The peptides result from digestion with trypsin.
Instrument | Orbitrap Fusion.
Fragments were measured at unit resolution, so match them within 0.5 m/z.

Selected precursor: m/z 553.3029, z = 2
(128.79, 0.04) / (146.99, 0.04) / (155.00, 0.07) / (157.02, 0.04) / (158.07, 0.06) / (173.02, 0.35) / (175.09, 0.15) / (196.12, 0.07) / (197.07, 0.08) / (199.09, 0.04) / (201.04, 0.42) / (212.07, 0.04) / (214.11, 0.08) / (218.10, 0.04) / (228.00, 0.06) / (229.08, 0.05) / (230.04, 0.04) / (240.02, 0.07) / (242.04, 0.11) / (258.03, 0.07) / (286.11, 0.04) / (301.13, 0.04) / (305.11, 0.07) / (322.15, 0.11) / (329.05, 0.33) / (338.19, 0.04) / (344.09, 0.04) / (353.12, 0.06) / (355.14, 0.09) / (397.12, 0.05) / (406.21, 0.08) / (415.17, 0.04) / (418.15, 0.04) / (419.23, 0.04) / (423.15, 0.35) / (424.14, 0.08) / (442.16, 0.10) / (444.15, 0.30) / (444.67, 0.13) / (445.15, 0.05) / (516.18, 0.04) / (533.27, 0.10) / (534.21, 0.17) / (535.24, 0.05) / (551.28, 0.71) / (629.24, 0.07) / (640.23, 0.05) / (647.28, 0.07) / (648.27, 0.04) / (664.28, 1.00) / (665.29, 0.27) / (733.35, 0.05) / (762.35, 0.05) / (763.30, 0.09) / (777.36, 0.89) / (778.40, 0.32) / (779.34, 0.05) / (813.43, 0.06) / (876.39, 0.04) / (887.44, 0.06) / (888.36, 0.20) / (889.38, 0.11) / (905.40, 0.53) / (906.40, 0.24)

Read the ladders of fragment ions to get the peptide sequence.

Precursor (2+) at m/z 553.3029: neutral mass 1104.591 Da.

y fragments, read from the C-terminus, starting with one water and one proton (19.018):
y1 175.09: +156.07 = R
y2 322.15: +147.06 = F
y3 423.15: +101.00 = T
y4 551.28: +128.13 = K/Q
y5 664.28: +113.00 = L/I
y6 777.36: +113.08 = L/I
y7 905.40: +128.04 = K/Q
The whole peptide (MH+) lies 200.20 above the last y ion, matching a gap (could be A + E, or L/I + S, or T + V, in either order)

We read the b series from the N-terminus, starting from a proton (1.007):
b2 201.04: +200.03 = a gap (could be A + E, or L/I + S, or T + V, in either order)
b3 329.05: +128.01 = K/Q
b4 442.16: +113.11 = L/I

Sequence with mass gaps: [gap 200.03](K/Q)LL(K/Q)TFR. I and L are not distinguished.

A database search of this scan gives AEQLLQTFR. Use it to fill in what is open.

- AE: calculated 200.080, observed 200.03
Peptide mass: 1104.593 Da (calculated).

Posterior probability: 0.99
Peak annotations: 157.02 = y1-H2O | 158.07 = y1-NH3 | 173.02 = a2 | 175.09 = y1 | 201.04 = b2 | 301.13 = a3 | 305.11 = y2-NH3 | 322.15 = y2 | 329.05 = b3 | 406.21 = y3-NH3 | 423.15 = y3 | 442.16 = b4 | 533.27 = y4-H2O | 534.21 = y4-NH3 | 535.24 = y4-NH3 iso1 | 551.28 = y4 | 647.28 = y5-NH3 | 648.27 = y5-NH3 iso1 | 664.28 = y5 | 777.36 = y6 | 778.40 = y6 iso1 | 887.44 = y7-H2O | 888.36 = y7-NH3 | 889.38 = y7-NH3 iso1 | 905.40 = y7 | 906.40 = y7 iso1